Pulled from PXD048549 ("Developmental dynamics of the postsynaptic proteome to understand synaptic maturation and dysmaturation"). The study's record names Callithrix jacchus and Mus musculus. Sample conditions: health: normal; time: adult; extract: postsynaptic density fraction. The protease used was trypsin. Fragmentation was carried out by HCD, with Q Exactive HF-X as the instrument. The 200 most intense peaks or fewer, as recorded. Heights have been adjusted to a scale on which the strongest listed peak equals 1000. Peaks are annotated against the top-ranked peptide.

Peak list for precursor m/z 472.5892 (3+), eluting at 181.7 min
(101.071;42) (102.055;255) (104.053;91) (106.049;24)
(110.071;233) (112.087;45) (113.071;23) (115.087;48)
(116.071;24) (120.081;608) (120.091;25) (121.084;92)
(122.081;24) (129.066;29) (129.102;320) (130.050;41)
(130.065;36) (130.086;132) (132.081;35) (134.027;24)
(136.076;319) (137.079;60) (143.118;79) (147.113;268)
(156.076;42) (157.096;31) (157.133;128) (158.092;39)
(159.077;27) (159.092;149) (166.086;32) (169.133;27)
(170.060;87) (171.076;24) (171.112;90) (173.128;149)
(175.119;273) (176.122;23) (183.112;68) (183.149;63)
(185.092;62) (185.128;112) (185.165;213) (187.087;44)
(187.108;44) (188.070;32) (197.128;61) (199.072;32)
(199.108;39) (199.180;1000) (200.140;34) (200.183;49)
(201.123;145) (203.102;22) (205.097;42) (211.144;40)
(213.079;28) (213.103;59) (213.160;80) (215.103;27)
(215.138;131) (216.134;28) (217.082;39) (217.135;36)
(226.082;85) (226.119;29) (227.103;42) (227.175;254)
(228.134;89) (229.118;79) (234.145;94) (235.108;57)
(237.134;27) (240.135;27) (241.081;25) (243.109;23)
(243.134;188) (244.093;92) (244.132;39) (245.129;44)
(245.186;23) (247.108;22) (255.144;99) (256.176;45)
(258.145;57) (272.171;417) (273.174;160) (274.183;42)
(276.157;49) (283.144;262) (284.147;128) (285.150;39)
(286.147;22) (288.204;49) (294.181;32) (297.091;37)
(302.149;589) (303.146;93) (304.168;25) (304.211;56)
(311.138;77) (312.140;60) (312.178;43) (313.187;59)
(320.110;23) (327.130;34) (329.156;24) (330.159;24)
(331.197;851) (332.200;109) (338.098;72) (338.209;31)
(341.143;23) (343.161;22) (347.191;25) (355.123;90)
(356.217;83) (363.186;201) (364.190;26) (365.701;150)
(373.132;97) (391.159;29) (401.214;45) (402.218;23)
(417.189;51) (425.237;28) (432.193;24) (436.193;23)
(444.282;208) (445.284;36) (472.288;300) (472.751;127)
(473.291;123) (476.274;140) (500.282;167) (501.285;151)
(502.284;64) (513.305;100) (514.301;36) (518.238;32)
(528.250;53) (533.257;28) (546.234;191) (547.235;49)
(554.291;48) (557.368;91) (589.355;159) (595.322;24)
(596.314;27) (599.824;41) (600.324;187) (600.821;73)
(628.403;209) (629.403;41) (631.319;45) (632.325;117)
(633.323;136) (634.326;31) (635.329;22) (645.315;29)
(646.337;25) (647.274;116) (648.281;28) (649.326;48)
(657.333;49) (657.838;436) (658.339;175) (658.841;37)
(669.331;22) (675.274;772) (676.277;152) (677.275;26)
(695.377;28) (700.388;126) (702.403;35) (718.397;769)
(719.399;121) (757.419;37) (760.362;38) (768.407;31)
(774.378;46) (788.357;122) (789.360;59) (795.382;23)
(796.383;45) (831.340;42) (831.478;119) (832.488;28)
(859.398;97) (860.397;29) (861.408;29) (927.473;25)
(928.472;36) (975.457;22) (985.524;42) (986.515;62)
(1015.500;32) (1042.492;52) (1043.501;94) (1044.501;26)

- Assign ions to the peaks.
  147.113: y1 +K | 234.145: y2 +S | 331.197: y3 +P | 444.282: y4 +I | 557.368: y5 +I | 628.403: y6 +A | 256.176: b2 +RV | 417.189: b3 +C[Carboxymethyl] | 546.234: b4 +E | 675.274: b5 +E | 788.357: b6 +I | 859.398: b7 +A | 129.102: y1-H2O | 130.086: y1-NH3 | 216.134: y2-H2O | 313.187: y3-H2O | 157.096: y3-H2O²⁺ | 120.081: b2-NH3²⁺ | 518.238: a4 | 760.362: a6 | 102.055: immonium E | 112.087: immonium R-NH3 | 332.200: y3 13C | 445.284: y4 13C | 547.235: b4 13C | 629.403: y6 13C | 676.277: b5 13C | 677.275: b5 13C2 | 789.360: b6 13C | 860.397: b7 13C | 861.408: b7 13C2

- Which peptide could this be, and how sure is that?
  RVC[Carboxymethyl]EEIAIIPSK, probability 0.99
Further peaks fit a co-eluting peptide: LIEILSEK, charge 2, m/z 472.79; its peaks: 227.175: b2 | 276.157: y2 | 356.217: b3 | 363.186: y3 | 476.274: y4 | 589.355: y5 | 718.397: y6 | 831.478: y7